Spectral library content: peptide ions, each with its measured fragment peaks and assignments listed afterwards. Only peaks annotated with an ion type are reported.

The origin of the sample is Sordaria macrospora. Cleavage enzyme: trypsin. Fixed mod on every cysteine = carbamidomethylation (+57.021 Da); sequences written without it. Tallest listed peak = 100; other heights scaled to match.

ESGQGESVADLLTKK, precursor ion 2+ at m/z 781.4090
129.103 28 y1-H2O+
130.086 7 y1-NH3+
147.113 16 y1+
186.088 25 int(GQ)
187.144 9 int(LT-CO)
189.087 6 a2+
199.071 9 b2-H2O+
215.139 4 int(LT)
217.082 14 b2+
230.150 11 int(TK)
256.093 3 b3-H2O+
273.119 32 int(SGQ)
275.208 11 y2+
358.247 3 y3-H2O+
376.256 30 y3+
384.152 22 b4-H2O+
402.161 8 b4+
441.170 17 b5-H2O+
442.157 4 b5-NH3+
459.180 3 b5+
489.340 20 y4+
570.214 16 b6-H2O+
602.424 33 y5+
635.849 5 y12-H2O++
657.246 4 b7-H2O+
673.372 16 y13++
716.880 13 y14++
717.448 16 y6+
772.402 45 p-H2O++
788.489 59 y7+
887.555 25 y8+
974.589 88 y9+
1103.635 21 y10+
1142.635 14 y11-H2O+
1160.653 100 y11+
Assignment confidence: confident, 99%

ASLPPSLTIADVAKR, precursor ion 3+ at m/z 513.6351
131.082 7 a2+
141.066 5 b2-H2O+
157.097 3 int(PS-CO)
159.076 12 b2+
167.081 4 int(PS-H2O)
167.118 2 int(PP-CO)
173.128 6 int(SL-CO)
175.119 17 y1+
183.149 7 int(LP-CO)
185.092 6 int(PS)
187.143 1 int(LT-CO)
195.113 3 int(PP)
201.123 3 int(SL)
211.143 4 int(LP)
215.139 2 int(LT)
237.163 4 y4++
254.150 25 b3-H2O+
280.165 7 int(SLP-H2O)
282.146 4 int(PPS)
298.176 5 int(SLP)
303.214 4 y2+
330.195 2 y6++
374.252 13 y3+
395.228 7 int(SLPP)
399.224 6 int(PSLT)
423.249 9 y12+++
437.261 1 y8++
473.319 27 y4+
493.802 1 y9++
496.276 15 int(PPSLT)
537.320 7 y10++
576.838 3 y11-H2O++
588.346 26 y5+
609.361 9 int(PPSLTI)
634.370 100 y12++
659.383 43 y6+
772.469 24 y7+
873.512 36 y8+
986.597 16 y9+
1073.631 27 y10+
1170.689 77 y11+
1249.724 7 y12-H2O+
Assignment confidence: confident, 99%

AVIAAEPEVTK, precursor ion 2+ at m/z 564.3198
84.044 7 imm E-H2O
84.081 17 imm K-NH3
86.097 100 imm L/I
102.055 10 imm E
129.103 30 y1-H2O+
130.087 5 y1-NH3+
143.082 2 int(AA)
143.118 49 a2+
147.113 8 y1+
157.134 18 int(IA-CO)
171.113 50 b2+
183.114 3 int(VT-H2O)
185.128 22 int(IA)
199.108 12 int(EP-CO)
201.086 2 int(AE)
201.123 3 int(VT)
227.103 26 int(EP)
248.161 9 y2+
256.167 6 int(IAA)
284.197 20 b3+
326.170 11 int(PEV)
347.228 8 y3+
355.235 5 b4+
573.324 65 y5+
684.353 8 y6-H2O+
702.365 10 y6+
773.404 62 y7+
844.439 76 y8+
957.534 26 y9+
Assignment confidence: confident, 99%

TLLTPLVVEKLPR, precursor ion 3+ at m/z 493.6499
171.112 2 int(TP-CO)
175.119 2 y1+
183.149 11 int(PL-CO)
187.144 100 a2+
199.108 2 int(TP)
199.181 2 int(LL-CO)
211.144 16 int(PL)
215.139 27 b2+
227.176 1 int(LL)
272.171 6 y2+
294.181 3 int(LTP-H2O)
310.212 11 b3-H2O+
312.192 4 int(LTP)
371.233 1 y6++
385.255 5 y3+
409.280 2 int(PLVV)
411.261 3 b4-H2O+
420.769 9 y7++
477.311 5 y8++
513.352 11 y4+
576.362 13 y10++
632.904 4 y11++
642.394 17 y5+
741.461 37 y6+
840.531 29 y7+
953.618 10 y8+
1050.668 98 y9+
1246.782 7 y11-H2O+
Assignment confidence: confident, 99%